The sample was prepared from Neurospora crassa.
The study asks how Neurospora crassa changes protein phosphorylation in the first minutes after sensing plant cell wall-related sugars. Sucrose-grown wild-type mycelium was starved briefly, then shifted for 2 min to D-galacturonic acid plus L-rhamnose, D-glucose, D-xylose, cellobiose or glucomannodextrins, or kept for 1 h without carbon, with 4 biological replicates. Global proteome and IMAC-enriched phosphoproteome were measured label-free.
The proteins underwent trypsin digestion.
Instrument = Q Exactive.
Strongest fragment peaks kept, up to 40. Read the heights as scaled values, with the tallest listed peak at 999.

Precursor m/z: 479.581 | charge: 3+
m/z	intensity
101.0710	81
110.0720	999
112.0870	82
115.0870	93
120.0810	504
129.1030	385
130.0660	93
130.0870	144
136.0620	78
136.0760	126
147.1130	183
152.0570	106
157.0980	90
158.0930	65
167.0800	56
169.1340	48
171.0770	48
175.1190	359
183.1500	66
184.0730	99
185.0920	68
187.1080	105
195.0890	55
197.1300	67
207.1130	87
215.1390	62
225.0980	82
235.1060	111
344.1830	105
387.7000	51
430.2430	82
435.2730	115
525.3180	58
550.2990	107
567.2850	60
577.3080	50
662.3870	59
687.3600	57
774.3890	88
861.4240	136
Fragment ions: 147.1130 [y1], 525.3180 [y5], 129.1030 [y1-H2O], 130.0870 [y1-NH3], 171.0770 [a2], 101.0710 [imm. Q], 110.0720 [imm. H], 120.0810 [imm. F]
Candidate peptides:
1. (pyro)-QSLTSFQHAGHLK, 60%
2. something else, 40%